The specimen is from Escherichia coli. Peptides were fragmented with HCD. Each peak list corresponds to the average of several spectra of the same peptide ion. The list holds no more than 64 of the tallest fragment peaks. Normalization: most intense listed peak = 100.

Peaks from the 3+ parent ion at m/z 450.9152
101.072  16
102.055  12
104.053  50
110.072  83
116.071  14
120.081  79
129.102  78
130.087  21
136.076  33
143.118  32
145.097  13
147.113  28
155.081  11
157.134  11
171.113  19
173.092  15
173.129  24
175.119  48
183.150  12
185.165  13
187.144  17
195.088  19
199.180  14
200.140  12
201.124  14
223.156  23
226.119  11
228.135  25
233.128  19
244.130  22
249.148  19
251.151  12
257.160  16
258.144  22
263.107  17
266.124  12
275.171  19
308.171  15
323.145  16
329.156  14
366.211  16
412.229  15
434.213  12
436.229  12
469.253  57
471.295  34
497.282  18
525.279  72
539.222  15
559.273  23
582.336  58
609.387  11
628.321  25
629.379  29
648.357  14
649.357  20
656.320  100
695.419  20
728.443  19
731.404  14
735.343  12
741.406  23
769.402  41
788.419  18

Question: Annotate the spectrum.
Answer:
m/z 147.113: y1
m/z 275.171: y2
m/z 412.229: y3
m/z 469.253: y4
m/z 582.336: y5
m/z 695.419: y6
m/z 329.156: b3
m/z 525.279: b5
m/z 656.320: b6
m/z 769.402: b7
m/z 129.102: y1-H2O
m/z 130.087: y1-NH3
m/z 257.160: y2-H2O
m/z 258.144: y2-NH3
m/z 497.282: a5
m/z 628.321: a6
m/z 741.406: a7
m/z 308.171: int(IGH)
m/z 323.145: int(GHQ)
m/z 436.229: int(IGHQ)
m/z 101.072: imm. Q
m/z 104.053: imm. M
m/z 110.072: imm. H

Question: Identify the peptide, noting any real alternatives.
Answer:
1. DGRPVMIIGHQK (prob. 99%)

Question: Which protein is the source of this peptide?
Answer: Acetyl-coenzyme A carboxylase carboxyl transferase subunit alpha (accA, P0ABD5), residues 109 to 120.

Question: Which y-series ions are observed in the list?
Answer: y1, y2, y3, y4, y5 and y6.

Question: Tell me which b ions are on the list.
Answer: b3, b5, b6 and b7.